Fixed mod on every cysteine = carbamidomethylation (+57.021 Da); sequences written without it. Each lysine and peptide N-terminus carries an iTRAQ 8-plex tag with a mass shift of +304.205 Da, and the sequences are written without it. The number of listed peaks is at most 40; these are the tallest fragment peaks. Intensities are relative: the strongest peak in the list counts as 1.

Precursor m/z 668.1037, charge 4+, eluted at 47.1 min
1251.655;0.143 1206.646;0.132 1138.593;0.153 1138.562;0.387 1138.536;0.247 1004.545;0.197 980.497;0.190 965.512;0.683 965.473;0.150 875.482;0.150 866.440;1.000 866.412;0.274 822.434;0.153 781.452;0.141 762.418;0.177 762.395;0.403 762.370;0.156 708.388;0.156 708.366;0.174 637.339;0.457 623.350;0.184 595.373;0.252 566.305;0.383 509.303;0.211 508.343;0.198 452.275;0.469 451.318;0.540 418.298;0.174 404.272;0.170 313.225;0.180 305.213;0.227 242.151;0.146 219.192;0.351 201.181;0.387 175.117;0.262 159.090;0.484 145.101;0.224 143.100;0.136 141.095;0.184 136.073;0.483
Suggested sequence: FGNQDVIAGVILGTGTNAAYVER
Confidence: very high
Close rivals: none in contention
Formula: C111[13C]7H189N32[15N]O37 | Calculated monoisotopic mass: 2668.4127 Da | Mass error: -10.1 ppm | Explained intensity: 48% | Cleavages seen: 13 of 22 | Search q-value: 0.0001 | Order taken from the database: Q4-D5, I7-G9, V10-I11, G13-T14, G15-N17, Y20-E22
Assignments:
136.07  immonium Y
175.12  y1
242.15  IAG internal
305.21  tag ion
452.28  b1
509.30  b2
566.31  y4
623.35  b3
637.34  y5
708.37  y6
866.44  b5
965.51  b6
980.50  y9
1138.54  y11
1206.65  b9
1251.66  y12
Probable co-eluting peptide: INDDLEYSVEIYEWSGK (4+), giving y1 451.32, y2 508.34, y3 595.37, b4 762.40, y4 781.45, b5 875.48

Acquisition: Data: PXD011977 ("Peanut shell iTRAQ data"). Derived from Arachis hypogaea. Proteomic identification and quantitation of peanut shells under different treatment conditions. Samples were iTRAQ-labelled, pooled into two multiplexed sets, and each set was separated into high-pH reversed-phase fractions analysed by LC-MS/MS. Sample conditions: run type: fraction series; material: shell; extract: high-pH reversed-phase peptide fraction; itraq channels: mixed treatment conditions. The protein sample was treated with trypsin for digestion. The spectra were recorded on TripleTOF 5600.